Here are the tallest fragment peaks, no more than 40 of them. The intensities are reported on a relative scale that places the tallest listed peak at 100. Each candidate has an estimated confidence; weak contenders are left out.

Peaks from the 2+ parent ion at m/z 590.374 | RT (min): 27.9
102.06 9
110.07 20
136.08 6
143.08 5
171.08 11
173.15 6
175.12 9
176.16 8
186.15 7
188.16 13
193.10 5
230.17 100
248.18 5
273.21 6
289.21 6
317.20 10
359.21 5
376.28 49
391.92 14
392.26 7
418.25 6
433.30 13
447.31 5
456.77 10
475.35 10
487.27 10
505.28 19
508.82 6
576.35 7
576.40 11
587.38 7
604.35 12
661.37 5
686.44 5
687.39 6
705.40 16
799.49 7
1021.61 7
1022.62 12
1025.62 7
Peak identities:
376.28 y1 +K[TMT6plex]
475.35 y2 +V
317.20 b1 +[TMT6plex]-S
418.25 b2 +T
505.28 b3 +S
604.35 b4 +V
705.40 b5 +T
487.27 b3-H2O
687.39 b5-H2O
289.21 a1
576.35 a4
230.17 tag ion
Call: [TMT6plex]-STSVTVK[TMT6plex] - high, 99%
Chemical formula: C46[13C]8H96N10[15N]2O16 | Monoisotopic mass: 1178.7276 Da | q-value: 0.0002 | Protein match: Beta/gamma crystallin domain-containing protein 3 (Crybg3, Q80W49) | Position in protein: 454-460 | Order not fixed by the main ion series: none

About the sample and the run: The sample analysed here came from Mus musculus. Digestion of the proteins employed trypsin. MS used: Q Exactive HF.